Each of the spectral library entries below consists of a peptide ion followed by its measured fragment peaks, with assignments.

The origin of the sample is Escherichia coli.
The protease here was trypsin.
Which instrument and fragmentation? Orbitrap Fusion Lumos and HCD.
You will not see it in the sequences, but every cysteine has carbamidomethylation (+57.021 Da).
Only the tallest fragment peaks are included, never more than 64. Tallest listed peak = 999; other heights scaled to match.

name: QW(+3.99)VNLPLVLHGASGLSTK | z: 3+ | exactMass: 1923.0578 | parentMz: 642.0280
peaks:
[174.055,26]
[178.284,20]
[178.289,57]
[214.119,25] [int VN]
[228.135,27] [int NL]
[242.151,31]
[272.125,38]
[285.157,31]
[301.130,43] [b2-H2O]
[302.099,21]
[302.114,125] [b2-NH3]
[310.214,26] [int PLV]
[319.141,42] [b2]
[355.163,23]
[371.194,44]
[383.157,29]
[398.241,20]
[400.184,45]
[401.168,25]
[401.183,48] [b3-NH3]
[415.184,27]
[418.210,30] [b3]
[429.229,55] [y9++]
[485.772,21] [y10++]
[486.258,19]
[496.242,19]
[511.217,26]
[513.269,36]
[514.252,61]
[515.227,50] [b4-NH3]
[526.216,60]
[529.227,41]
[535.305,30] [y11++]
[543.243,21]
[560.357,20] [int PLVLH]
[579.279,28]
[593.842,19] [b10-H2O++]
[597.290,44]
[614.317,91]
[624.301,127]
[625.285,50]
[628.311,101] [b5-NH3]
[630.352,32]
[636.025,999] [p-H2O+++]
[640.374,666] [y13++]
[694.868,28]
[696.917,99] [y14++]
[720.391,100] [y8]
[753.938,269] [y15++]
[803.472,215] [y16++]
[818.898,20]
[837.464,19] [b7-H2O]
[854.415,24]
[857.450,97] [y9]
[862.441,20]
[898.510,19] [y17++]
[900.445,20]
[901.448,23]
[936.533,24] [b8-H2O]
[970.534,68] [y10]
[1049.616,20] [b9-H2O]
[1069.602,23] [y11]
[1182.622,29]
[1279.740,49] [y13]
$$$$
Confidence in the match: probable

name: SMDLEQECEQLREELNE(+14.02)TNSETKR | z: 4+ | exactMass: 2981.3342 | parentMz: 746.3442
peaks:
[175.120,47] [y1]
[178.285,130]
[178.290,96]
[191.086,572] [a2]
[201.124,175] [int DL-CO]
[219.081,323] [b2]
[229.119,92] [int DL]
[240.099,45] [int EQ-H2O]
[242.187,77]
[258.109,58] [int EQ]
[334.108,534] [b3]
[358.162,55] [int DLE]
[418.219,41] [y7++]
[419.197,66] [a4]
[447.192,103] [b4]
[576.235,105] [b5]
[588.300,40]
[589.304,47]
[620.338,66] [y5]
[691.824,51] [y22++++]
[692.076,46] [y22++++ 13C]
[717.345,163] [y17+++]
[724.836,42]
[725.086,57]
[734.382,120] [y6]
[740.058,41]
[741.842,60] [p-H2O++++]
[742.091,192] [p-NH3++++]
[742.340,157] [p-NH3++++ 13C]
[754.357,37]
[754.688,70]
[760.360,179] [y18+++]
[791.370,48]
[797.042,134]
[797.374,256]
[803.046,430] [y19+++]
[810.404,63] [y13++]
[813.938,41]
[834.382,55]
[835.428,152] [y7]
[840.056,104]
[840.389,241]
[846.060,616] [y20+++]
[849.417,45]
[866.946,47] [y14++]
[883.754,337] [y21+++]
[916.092,70]
[916.426,161]
[922.096,999] [y22+++]
[930.976,56] [y15++]
[934.509,41]
[969.437,41]
[978.487,85] [y8]
[995.499,63] [y16++]
[1027.503,87]
[1068.013,37]
[1075.512,141] [y17++]
[1092.530,107] [y9]
[1131.028,40] [y18-H2O++]
[1140.034,169] [y18++]
[1196.049,43]
[1204.062,89] [y19++]
[1260.076,42] [y20-NH3++]
[1268.585,51] [y20++]
$$$$
Confidence in the match: probable